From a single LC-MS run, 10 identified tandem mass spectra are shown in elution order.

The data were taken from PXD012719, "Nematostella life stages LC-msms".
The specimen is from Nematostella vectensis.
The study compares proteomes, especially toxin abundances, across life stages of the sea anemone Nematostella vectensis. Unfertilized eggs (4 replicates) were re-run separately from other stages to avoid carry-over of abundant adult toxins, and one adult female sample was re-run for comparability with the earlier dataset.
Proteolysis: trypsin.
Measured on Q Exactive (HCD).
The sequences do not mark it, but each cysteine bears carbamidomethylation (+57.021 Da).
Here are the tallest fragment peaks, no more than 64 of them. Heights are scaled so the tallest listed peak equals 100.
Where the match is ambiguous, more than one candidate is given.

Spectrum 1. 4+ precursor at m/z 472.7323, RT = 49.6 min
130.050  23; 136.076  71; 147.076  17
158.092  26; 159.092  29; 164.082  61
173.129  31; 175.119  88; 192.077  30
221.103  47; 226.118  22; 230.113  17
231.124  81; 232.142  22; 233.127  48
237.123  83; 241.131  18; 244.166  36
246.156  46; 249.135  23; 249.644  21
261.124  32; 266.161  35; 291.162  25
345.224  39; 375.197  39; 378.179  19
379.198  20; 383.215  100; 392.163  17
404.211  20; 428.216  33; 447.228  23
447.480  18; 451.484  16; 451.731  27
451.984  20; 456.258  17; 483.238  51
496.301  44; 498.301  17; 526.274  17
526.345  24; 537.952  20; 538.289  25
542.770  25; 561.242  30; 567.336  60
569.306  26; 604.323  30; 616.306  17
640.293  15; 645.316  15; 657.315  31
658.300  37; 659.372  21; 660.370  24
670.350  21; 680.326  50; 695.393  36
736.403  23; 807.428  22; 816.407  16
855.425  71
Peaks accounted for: y(1) +R (175.119) | y(2) +A (246.156) | y(3) +H (383.215) | y(4) +I (496.301) | y(5) +A (567.336) | y(6) +Q (695.393) | y(7) +C (855.425) | y(7)^2 (428.216) | y(9)^2 +TQ (542.770) | y(10)^2 +F (616.306) | b(2) +KH (266.161) | b(4) +PY (526.274) | b(5) +M (657.315) | y(1)-NH3 (158.092) | b(2)-NH3 (249.135) | b(5)-NH3 (640.293) | int(PYM) (392.163) | imm(Y) (136.076)
Peptide call: KHPYMFTQCQAIHAR
Estimated confidence: 0.99
Next best: none

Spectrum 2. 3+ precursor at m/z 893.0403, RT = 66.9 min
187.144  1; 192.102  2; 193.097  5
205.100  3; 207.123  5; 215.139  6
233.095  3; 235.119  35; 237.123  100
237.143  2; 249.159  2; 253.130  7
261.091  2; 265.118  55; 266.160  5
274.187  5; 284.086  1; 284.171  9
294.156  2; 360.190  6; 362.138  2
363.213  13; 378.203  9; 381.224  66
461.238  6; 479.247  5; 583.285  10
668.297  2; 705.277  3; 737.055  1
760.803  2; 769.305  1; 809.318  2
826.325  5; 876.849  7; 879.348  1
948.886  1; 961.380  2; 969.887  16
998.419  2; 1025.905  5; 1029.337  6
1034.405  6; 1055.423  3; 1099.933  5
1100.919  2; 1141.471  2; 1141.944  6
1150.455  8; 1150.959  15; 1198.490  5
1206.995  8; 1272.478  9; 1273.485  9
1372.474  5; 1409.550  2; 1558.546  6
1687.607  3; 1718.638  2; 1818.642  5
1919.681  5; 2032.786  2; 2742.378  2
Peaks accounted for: y(2) +HK (284.171) | y(3) +P (381.224) | y(5) +SD (583.285) | y(9) (998.419) | y(10) +G (1055.423) | y(12) +GC (1272.478) | y(13) +H (1409.550) | y(13)^2 (705.277) | y(14)^2 +Q (769.305) | y(15)^2 +N (826.325) | y(16)^2 +T (876.849) | y(17)^2 +W (969.887) | y(18)^2 +E (1034.405) | y(19)^2 +M (1099.933) | y(20)^2 +T (1150.455) | y(21)^2 +L (1206.995) | b(2) +TY (265.118) | b(3) +L (378.203) | b(4) +T (479.247) | y(2)-H2O (266.160) | y(3)-H2O (363.213) | y(14)-NH3^2 (760.803) | y(17)-NH3^2 (961.380) | y(18)-NH3^2 (1025.905) | y(20)-NH3^2 (1141.944) | y(21)-NH3^2 (1198.490) | b(3)-H2O (360.190) | b(4)-H2O (461.238) | a(2) (237.123) | int(LT-CO) (187.144) | int(TM-CO) (205.100) | int(PH-CO) (207.123) | int(LT) (215.139) | int(TM) (233.095) | int(PH) (235.119) | int(ME) (261.091) | int(TME) (362.138) | y(20)^2 M+1 (1150.959) | y(12) M+1 (1273.485)
Peptide call: TYLTMEWTNQHGCGGNEDSDPHK
Estimated confidence: 0.99
Next best: none

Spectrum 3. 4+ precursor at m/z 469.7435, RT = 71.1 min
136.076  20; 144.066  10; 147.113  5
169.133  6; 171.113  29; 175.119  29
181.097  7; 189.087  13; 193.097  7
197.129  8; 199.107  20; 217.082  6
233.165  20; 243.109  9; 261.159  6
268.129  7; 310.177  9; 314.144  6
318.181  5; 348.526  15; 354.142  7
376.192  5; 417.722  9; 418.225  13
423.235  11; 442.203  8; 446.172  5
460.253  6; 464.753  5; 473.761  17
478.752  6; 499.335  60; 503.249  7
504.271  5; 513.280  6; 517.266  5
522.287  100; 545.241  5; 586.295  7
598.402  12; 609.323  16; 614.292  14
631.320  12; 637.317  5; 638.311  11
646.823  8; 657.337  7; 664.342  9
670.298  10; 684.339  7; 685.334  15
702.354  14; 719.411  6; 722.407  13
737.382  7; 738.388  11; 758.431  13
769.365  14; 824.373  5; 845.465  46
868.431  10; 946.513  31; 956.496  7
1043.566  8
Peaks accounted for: y(1) +R (175.119) | y(4) +PVK (499.335) | y(5) +V (598.402) | y(6) +C (758.431) | y(7) +S (845.465) | y(7)^2 (423.235) | y(8) +T (946.513) | y(8)^2 (473.761) | y(9) +P (1043.566) | y(9)^2 (522.287) | y(9)^3 (348.526) | b(2) +FL (261.159) | b(3) +G (318.181) | b(5) +AA (460.253) | b(7) +GN (631.320) | b(8) +A (702.354) | y(8)-H2O^2 (464.753) | y(9)-H2O^2 (513.280) | b(7)-NH3 (614.292) | b(8)-H2O (684.339) | b(8)-NH3 (685.334) | a(2) (233.165) | int(VP-CO) (169.133) | int(LG) (171.113) | int(PT-H2O) (181.097) | int(TS) (189.087) | int(VP) (197.129) | int(PT) (199.107) | int(AGN) (243.109) | int(AAGN) (314.144) | int(PTSC) (446.172) | int(PTSCV) (545.241)
Peptide call: FLGAAGNAMPTSCVPVKR
Estimated confidence: 0.99
Next best: none

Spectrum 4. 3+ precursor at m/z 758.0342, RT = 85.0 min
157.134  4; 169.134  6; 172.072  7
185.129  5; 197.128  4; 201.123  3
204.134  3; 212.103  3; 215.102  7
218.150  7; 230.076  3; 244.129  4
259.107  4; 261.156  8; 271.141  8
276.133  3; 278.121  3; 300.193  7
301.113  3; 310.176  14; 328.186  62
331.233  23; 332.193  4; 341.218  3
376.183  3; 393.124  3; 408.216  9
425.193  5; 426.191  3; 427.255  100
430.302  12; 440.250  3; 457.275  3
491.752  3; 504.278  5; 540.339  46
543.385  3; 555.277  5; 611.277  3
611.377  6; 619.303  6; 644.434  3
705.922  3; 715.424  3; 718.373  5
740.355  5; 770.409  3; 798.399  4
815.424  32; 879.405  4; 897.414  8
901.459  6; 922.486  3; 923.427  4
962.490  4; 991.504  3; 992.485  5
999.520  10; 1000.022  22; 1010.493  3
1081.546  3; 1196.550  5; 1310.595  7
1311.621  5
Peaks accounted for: y(2) +NK (261.156) | y(3) +D (376.183) | y(4) +K (504.278) | y(5) +D (619.303) | y(6) +V (718.373) | y(7) +P (815.424) | y(7)^2 (408.216) | y(8) +F (962.490) | y(16)^2 (923.427) | b(2) +IA (185.129) | b(4) +LE (427.255) | b(8) (897.414) | b(9) +I (1010.493) | b(10) +A (1081.546) | b(11) +D (1196.550) | b(12) +N (1310.595) | y(2)-NH3 (244.129) | y(7)-NH3 (798.399) | b(8)-H2O (879.405) | b(9)-H2O (992.485) | a(2) (157.134) | int(PV-CO) (169.134) | int(PV) (197.128) | int(SI) (201.123) | int(VD) (215.102) | int(DN) (230.076) | int(ADN) (301.113) | int(PVDK) (440.250) | int(PVDKD) (555.277)
Peptide call: IALEHMDSIADNFPVDKDNK
Estimated confidence: 0.99
Next best: none

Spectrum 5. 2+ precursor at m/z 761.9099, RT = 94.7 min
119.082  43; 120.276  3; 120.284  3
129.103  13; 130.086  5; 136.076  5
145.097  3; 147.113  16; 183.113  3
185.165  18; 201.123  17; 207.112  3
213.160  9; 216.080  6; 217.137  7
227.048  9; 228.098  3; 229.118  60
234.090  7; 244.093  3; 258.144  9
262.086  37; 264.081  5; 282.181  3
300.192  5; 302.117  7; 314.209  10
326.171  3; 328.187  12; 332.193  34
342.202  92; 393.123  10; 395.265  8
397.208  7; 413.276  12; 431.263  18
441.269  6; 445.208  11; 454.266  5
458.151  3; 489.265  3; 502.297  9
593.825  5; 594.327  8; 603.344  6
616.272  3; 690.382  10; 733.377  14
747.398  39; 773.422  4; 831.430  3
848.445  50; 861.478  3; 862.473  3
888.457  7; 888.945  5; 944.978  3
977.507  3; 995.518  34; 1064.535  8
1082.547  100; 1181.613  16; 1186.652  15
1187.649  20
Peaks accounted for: y(1) +K (147.113) | y(3) +GQ (332.193) | y(4) +V (431.263) | y(5) +A (502.297) | y(6) +T (603.344) | y(7) +S (690.382) | y(8) +G (747.398) | y(9) +T (848.445) | y(10) +F (995.518) | y(11) +S (1082.547) | y(12) +V (1181.613) | b(2) +ID (229.118) | b(3) +L (342.202) | b(4) +V (441.269) | y(1)-H2O (129.103) | y(1)-NH3 (130.086) | y(2)-NH3 (258.144) | y(10)-H2O (977.507) | y(11)-H2O (1064.535) | a(2) (201.123) | a(3) (314.209) | a(4) (413.276) | int(LV-CO) (185.165) | int(LV) (213.160) | int(LVS-H2O) (282.181) | int(LVS) (300.192) | int(DLV) (328.187)
Peptide call: IDLVSFTGSTAVGQK
Estimated confidence: 0.99
Next best: none

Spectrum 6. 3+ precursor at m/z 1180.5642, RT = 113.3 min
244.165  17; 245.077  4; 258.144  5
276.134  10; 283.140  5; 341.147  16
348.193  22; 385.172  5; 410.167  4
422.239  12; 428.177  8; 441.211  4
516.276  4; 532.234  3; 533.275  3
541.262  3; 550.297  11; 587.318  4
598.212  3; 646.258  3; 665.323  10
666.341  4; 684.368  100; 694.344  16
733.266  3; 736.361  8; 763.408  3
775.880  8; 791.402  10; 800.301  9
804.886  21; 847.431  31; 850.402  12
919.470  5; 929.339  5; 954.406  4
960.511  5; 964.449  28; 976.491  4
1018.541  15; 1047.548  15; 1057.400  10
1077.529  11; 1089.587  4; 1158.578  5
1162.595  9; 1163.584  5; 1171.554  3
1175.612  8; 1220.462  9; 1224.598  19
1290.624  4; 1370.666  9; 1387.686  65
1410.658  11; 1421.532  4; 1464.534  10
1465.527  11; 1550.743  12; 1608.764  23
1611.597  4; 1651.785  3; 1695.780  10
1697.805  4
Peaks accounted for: y(2) +PK (244.165) | y(5) +NSA (516.276) | y(6) +A (587.318) | y(7) +P (684.368) | y(8) +Y (847.431) | y(9) +L (960.511) | y(10) +S (1047.548) | y(11) +Q (1175.612) | y(12) +D (1290.624) | y(13) +P (1387.686) | y(13)^2 (694.344) | y(14) +Y (1550.743) | y(14)^2 (775.880) | y(15) +T (1651.785) | b(3) +AIY (348.193) | b(7) (791.402) | b(8) +Q (919.470) | b(9) +V (1018.541) | b(10) +A (1089.587) | y(11)-NH3 (1158.578) | y(13)-NH3 (1370.666) | int(LSG) (258.144) | int(PAN) (283.140) | int(PDQ) (341.147) | int(PDQS) (428.177) | int(PANSA) (441.211) | int(PDQSL) (541.262)
Peptide call: AIYLSGWQVAADNNEAGQTYPDQSLYPANSAPK
Estimated confidence: 0.99
Next best: none

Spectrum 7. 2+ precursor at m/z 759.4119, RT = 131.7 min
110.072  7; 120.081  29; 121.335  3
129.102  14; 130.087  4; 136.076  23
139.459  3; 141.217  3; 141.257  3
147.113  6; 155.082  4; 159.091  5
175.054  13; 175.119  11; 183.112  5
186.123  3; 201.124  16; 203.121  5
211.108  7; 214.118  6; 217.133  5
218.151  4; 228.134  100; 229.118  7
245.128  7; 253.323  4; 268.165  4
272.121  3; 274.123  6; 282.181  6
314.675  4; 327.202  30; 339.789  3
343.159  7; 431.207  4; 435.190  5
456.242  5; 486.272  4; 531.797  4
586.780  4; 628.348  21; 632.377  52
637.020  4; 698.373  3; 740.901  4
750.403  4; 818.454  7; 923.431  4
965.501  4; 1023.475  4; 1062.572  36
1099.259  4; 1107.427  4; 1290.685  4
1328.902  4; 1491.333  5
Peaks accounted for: y(1) +K (147.113) | y(2) +A (218.151) | y(6) (632.377) | y(7) +W (818.454) | y(9) +PF (1062.572) | y(9)^2 (531.797) | y(11) +VE (1290.685) | b(2) +IN (228.134) | b(3) +V (327.202) | b(4) +E (456.242) | y(1)-H2O (129.102) | y(1)-NH3 (130.087) | y(2)-NH3 (201.124) | b(2)-NH3 (211.108) | b(8)-H2O (965.501) | precursor-H2O^2 (750.403) | int(PG) (155.082) | int(NV-CO) (186.123) | int(NV) (214.118) | int(PF-CO) (217.133) | int(VE) (229.118) | int(PF) (245.128) | int(PGL) (268.165) | int(NVE) (343.159) | int(PFW) (431.207) | int(PGLFA) (486.272) | imm(F) (120.081) | imm(W) (159.091)
Peptide call: INVEPFWPGLFAK
Estimated confidence: 0.99
Next best: none

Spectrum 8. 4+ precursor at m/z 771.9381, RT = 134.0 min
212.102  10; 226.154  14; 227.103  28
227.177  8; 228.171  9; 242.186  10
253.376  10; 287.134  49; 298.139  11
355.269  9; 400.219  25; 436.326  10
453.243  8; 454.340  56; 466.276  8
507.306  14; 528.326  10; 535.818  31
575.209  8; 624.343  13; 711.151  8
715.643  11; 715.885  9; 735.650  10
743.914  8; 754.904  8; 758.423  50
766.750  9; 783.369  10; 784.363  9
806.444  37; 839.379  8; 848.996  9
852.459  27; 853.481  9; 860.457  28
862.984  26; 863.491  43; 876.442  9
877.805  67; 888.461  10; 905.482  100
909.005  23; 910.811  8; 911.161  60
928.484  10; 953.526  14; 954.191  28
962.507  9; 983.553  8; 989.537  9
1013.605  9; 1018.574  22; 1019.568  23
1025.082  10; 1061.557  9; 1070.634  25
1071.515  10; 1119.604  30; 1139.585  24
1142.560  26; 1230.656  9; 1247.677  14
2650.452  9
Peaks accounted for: y(4) (528.326) | y(6) +TE (758.423) | y(7) +F (905.482) | y(7)^2 (453.243) | y(8) +I (1018.574) | y(9) +T (1119.604) | y(10) +Q (1247.677) | y(10)^2 (624.343) | y(14)^2 (852.459) | y(15)^2 +L (909.005) | y(19)^2 (1139.585) | y(22)^3 +PKQ (877.805) | y(23)^3 +V (910.811) | y(24)^3 +K (953.526) | b(2) +LL (227.177) | b(3) +K (355.269) | b(4) +V (454.340) | b(14)^2 (806.444) | b(15)^2 +L (862.984) | b(17)^2 +IQ (983.553) | y(2)-H2O (226.154) | y(7)-NH3 (888.461) | y(10)-NH3 (1230.656) | b(4)-H2O (436.326) | b(18)-H2O^2 (1025.082) | int(KV) (228.171) | int(LK) (242.186) | b(15)^2 M+1 (863.491) | y(8) M+1 (1019.568)
Peptide call: LLKVPKQGPCFLTELIQTIFTEQRPK
Estimated confidence: 0.99
Next best: none

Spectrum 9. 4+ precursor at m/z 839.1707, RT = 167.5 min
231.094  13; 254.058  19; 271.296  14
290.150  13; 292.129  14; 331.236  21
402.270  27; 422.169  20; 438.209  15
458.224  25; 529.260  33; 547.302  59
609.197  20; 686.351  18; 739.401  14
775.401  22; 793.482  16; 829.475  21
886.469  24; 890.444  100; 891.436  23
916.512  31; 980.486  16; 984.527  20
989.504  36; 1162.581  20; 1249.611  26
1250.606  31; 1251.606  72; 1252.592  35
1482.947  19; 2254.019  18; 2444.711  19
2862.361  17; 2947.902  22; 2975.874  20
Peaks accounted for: y(3) +IAK (331.236) | y(4) +A (402.270) | y(8) (829.475) | y(9) +S (916.512) | y(11) +DM (1162.581) | y(12) +S (1249.611) | b(4) (458.224) | b(5) +A (529.260) | b(7) +PL (739.401) | b(8) +F (886.469) | y(12) M+1 (1250.606)
Peptide call: SLQEAPLFYQGATQSAADLLSDMSNEALAIAK
Estimated confidence: 0.90
Next best: none

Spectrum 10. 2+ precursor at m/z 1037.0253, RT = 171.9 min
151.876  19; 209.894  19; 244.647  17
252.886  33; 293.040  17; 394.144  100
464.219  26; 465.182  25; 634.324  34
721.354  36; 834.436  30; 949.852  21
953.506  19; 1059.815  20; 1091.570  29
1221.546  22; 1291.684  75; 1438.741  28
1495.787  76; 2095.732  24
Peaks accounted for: y(4) (464.219) | y(6) +GL (634.324) | y(7) +S (721.354) | y(8) +L (834.436) | y(11) +GSL (1091.570) | y(13) +SL (1291.684) | y(14) +F (1438.741) | y(15) +G (1495.787) | b(3) +MFD (394.144) | b(4) +A (465.182)
Peptide call: MFDALGFSLGSLLSGLAMDK
Estimated confidence: 0.99
Next best: none